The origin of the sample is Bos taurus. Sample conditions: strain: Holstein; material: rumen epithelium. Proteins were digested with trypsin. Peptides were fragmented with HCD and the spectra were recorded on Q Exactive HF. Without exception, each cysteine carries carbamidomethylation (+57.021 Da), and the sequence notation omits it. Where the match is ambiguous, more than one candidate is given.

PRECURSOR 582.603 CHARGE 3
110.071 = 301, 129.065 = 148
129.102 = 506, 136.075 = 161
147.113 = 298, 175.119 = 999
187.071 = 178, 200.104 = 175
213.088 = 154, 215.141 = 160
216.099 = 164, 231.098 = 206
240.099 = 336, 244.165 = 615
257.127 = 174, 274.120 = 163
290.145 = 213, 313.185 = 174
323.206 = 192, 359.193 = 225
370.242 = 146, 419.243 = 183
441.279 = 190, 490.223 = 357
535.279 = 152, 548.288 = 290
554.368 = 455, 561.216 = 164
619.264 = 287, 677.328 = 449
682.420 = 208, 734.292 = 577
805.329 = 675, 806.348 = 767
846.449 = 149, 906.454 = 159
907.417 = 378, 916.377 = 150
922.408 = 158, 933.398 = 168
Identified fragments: [(110.07, "H immonium"), (175.12, "y1"), (419.24, "y3"), (548.29, "y4"), (677.33, "y5"), (907.42, "y7")]
Best hit: KHNLCGETEEEMIR, 0.90
Modifications: only the fixed ones
Formula: C70H116N22O26S2
Cleavages seen: 5 of 13
Neutral mass: 1744.787 Da